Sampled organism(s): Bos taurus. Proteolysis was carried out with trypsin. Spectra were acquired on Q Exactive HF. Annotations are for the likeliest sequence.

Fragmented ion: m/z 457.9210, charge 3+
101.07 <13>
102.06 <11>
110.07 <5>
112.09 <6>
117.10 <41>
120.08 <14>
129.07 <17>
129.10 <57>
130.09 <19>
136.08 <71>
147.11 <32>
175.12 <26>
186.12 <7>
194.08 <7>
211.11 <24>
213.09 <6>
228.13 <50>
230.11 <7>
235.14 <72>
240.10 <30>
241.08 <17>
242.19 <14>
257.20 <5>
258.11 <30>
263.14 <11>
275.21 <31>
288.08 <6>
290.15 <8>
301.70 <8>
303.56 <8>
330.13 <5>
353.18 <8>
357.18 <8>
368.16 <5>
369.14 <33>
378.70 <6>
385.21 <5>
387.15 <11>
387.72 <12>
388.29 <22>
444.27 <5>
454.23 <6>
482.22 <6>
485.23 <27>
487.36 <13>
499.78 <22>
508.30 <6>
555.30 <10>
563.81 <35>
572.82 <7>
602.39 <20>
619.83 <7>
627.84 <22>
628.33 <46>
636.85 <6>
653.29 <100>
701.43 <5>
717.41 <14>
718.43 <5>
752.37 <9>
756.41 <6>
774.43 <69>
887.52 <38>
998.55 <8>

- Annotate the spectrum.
  774.43  y7
129.10  y1-H2O
228.13  b2
628.33  y11-NH3++
887.52  y8
563.81  y10-H2O++
147.11  y1
275.21  y2
258.11  int. QE
240.10  int. QE-H2O
485.23  b4
211.11  b2-NH3
388.29  y3
499.78  y9-NH3++
627.84  y11-H2O++
602.39  y5
130.09  y1-NH3
717.41  y6
242.19  int. IK
101.07  immonium Q
487.36  y4
387.72  y7++
387.15  int. GDDV
102.06  immonium E
752.37  b7-H2O
998.55  y9-NH3
301.70  y5++
357.18  b3
572.82  y10++
230.11  int. QE-CO
636.85  y11++
508.30  y9++
288.08  int. GDD
330.13  int. DDV
444.27  y8++
257.20  y2-H2O

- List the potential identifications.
  VQEQLGDDVIKK
Estimated probability: 99%